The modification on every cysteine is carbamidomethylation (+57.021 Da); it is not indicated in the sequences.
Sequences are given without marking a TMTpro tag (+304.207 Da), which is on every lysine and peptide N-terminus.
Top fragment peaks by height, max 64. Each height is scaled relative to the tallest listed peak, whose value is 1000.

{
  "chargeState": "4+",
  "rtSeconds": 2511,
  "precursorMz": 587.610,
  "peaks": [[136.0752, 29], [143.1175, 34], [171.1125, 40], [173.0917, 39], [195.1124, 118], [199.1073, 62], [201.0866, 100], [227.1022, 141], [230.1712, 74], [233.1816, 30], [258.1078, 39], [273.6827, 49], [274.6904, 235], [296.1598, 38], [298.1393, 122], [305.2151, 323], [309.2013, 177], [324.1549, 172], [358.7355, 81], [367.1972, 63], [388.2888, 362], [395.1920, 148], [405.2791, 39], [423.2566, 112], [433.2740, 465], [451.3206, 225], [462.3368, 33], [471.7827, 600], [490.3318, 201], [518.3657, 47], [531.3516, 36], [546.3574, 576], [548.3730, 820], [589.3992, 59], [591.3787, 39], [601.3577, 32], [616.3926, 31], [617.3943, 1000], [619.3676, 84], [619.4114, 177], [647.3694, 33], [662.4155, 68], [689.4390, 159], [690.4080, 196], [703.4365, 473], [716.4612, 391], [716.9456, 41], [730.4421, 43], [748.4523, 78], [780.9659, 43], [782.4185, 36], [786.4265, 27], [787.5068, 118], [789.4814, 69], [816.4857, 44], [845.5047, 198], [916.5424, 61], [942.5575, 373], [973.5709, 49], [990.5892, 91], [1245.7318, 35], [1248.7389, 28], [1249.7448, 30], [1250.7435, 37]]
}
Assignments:
| m/z | ion |
|---|---|
| 451.3206 | y1 |
| 548.3730 | y2 |
| 274.6904 | y2++ |
| 619.4114 | y3 |
| 748.4523 | y4 |
| 845.5047 | y5 |
| 423.2566 | y5++ |
| 942.5575 | y6 |
| 471.7827 | y6++ |
| 780.9659 | y9++ |
| 816.4857 | y10++ |
| 601.3577 | y12+++ |
| 433.2740 | b1 |
| 546.3574 | b2 |
| 617.3943 | b3 |
| 716.4612 | b4 |
| 787.5068 | b5 |
| 916.5424 | b6 |
| 973.5709 | b7 |
| 703.4365 | b8++ |
| 531.3516 | y2-NH3 |
| 730.4421 | y4-H2O |
| 405.2791 | a1 |
| 518.3657 | a2 |
| 589.3992 | a3 |
| 143.1175 | internal-AV-CO |
| 171.1125 | internal-AV |
| 173.0917 | internal-AE-CO |
| 195.1124 | internal-PP |
| 199.1073 | internal-PE-CO |
| 201.0866 | internal-AE |
| 227.1022 | internal-PE |
| 258.1078 | internal-AEG |
| 298.1393 | internal-PEA |
| 324.1549 | internal-PPE |
| 395.1920 | internal-PPEA |
| 462.3368 | internal-GK-CO |
| 490.3318 | internal-GK |
| 690.4080 | internal-AEGK |
| 305.2151 | intact tag |
ID: QLAVAEGKPPEAPK [99%]
Taxon: Homo sapiens
Measured neutral mass: 2346.411 Da
Order not shown by the fragments: none

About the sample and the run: The sample comes from Homo sapiens. Sample details: material: cells. Peptides were produced with trypsin as the protease. Precursor fragmentation: HCD.